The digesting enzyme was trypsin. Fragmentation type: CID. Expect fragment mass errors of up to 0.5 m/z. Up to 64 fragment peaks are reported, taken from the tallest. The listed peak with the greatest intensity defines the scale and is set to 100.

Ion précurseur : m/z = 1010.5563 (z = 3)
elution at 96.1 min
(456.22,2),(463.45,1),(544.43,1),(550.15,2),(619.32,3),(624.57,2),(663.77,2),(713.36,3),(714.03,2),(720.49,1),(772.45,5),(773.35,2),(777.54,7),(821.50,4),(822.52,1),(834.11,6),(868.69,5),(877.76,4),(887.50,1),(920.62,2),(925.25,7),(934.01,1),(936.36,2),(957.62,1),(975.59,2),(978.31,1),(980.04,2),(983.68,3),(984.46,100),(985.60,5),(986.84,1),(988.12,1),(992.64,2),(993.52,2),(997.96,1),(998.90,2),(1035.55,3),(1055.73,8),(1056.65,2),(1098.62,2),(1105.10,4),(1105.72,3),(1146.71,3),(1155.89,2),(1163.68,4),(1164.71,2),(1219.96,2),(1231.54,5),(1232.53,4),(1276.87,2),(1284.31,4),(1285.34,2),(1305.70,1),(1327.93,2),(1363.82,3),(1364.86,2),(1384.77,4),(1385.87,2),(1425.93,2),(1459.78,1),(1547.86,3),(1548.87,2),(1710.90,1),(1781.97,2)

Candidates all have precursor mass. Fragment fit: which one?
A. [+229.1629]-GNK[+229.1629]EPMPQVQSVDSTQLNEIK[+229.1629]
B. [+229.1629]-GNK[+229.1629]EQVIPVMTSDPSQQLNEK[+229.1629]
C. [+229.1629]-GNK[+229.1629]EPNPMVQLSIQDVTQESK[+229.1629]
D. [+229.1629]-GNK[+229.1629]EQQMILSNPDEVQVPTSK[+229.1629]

(C)
Matched b and y ions per candidate: 8 for A, 6 for B, 26 for C and 7 for D.

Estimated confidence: 99%
Peaks accounted for:
  821.50 y_5
  1035.55 y_7
  1163.68 y_8
  1363.82 y_10
  984.46 b_5
  713.36 b_9++
  777.54 b_10++
  834.11 b_11++
  877.76 b_12++
  1055.73 b_15++
  1105.10 b_16++
  1219.96 b_18++
  1284.31 b_19++
  1327.93 b_20++
  868.69 b_12-H2O++
  925.25 b_13-H2O++
  822.52 y_5 isotope
  985.60 b_5 isotope
  1164.71 y_8 isotope
  1364.86 y_10 isotope